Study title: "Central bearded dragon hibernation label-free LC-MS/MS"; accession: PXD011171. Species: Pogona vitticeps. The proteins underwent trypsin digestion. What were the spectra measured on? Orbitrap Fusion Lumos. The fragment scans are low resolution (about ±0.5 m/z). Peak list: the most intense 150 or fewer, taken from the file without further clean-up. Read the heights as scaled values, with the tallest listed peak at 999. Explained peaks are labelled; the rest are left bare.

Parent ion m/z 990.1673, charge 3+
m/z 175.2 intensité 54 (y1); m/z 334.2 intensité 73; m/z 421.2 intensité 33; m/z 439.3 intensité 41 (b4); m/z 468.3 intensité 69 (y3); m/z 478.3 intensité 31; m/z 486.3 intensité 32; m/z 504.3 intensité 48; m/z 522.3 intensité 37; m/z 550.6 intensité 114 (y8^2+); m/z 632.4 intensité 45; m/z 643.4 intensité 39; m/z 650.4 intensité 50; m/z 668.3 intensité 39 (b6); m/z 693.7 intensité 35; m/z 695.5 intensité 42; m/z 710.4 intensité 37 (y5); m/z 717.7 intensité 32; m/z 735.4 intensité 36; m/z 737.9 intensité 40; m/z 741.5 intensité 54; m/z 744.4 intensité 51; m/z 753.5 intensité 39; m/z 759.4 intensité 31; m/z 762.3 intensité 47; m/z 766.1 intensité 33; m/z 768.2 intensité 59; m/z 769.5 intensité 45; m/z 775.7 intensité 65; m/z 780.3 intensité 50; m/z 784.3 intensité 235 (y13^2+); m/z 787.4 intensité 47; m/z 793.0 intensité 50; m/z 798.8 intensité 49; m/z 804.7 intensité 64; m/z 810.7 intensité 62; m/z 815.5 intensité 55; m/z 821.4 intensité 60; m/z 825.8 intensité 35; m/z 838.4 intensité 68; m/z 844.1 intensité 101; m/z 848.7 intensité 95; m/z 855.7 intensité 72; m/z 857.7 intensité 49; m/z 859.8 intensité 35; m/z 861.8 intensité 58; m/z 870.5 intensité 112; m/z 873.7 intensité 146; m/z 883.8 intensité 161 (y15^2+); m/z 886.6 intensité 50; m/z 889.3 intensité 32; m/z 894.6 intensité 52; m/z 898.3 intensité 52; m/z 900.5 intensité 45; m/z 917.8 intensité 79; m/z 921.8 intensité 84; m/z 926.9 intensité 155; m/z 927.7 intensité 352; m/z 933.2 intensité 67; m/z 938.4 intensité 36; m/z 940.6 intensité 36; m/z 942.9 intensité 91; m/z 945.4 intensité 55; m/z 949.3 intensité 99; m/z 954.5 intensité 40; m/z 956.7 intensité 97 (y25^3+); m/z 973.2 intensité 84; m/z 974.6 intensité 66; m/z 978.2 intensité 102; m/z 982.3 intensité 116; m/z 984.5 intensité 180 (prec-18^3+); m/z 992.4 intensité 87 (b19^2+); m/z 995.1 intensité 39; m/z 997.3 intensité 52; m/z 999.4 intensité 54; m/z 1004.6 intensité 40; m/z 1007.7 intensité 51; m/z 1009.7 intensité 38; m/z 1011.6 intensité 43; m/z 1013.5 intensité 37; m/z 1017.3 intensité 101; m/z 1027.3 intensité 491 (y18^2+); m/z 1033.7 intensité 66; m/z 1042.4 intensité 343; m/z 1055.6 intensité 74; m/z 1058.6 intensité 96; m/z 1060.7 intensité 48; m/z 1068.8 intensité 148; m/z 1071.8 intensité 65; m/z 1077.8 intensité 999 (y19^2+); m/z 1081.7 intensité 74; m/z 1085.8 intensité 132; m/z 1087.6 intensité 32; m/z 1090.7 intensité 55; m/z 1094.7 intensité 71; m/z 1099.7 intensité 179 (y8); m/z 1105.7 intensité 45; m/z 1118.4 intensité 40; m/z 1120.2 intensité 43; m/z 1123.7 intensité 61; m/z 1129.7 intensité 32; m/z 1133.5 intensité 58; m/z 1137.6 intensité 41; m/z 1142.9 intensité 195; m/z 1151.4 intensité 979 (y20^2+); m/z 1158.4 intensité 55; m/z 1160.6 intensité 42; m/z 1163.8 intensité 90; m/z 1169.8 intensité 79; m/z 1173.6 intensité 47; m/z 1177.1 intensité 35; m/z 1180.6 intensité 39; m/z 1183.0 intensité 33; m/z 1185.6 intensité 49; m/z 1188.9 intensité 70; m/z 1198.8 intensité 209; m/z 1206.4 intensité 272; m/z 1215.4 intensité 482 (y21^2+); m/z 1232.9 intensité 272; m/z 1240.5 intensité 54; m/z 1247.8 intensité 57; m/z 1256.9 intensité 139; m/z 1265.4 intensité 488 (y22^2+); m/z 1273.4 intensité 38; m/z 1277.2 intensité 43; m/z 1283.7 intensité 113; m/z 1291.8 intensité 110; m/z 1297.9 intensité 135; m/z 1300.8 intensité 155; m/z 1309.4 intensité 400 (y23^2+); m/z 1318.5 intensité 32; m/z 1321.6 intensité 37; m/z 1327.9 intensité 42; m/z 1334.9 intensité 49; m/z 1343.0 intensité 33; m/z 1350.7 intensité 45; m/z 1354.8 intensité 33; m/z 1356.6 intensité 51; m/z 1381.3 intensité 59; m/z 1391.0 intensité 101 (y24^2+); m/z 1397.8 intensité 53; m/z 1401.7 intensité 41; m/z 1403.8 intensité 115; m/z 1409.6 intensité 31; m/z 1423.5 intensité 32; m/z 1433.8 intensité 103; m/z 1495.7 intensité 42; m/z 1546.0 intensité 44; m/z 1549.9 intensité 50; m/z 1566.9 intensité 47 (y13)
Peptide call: TSYSTQFTAESAKPALADNKFLEHRR, probability 99%
Chemical formula: C130H202N38O42
Precursor error: -1.3 ppm
Intensity explained: 37%
Source protein: Microtubule-associated protein 6 (MAP6, A0A6J0V473)
Position in protein: 315-340
Neutral mass: 2967.480 Da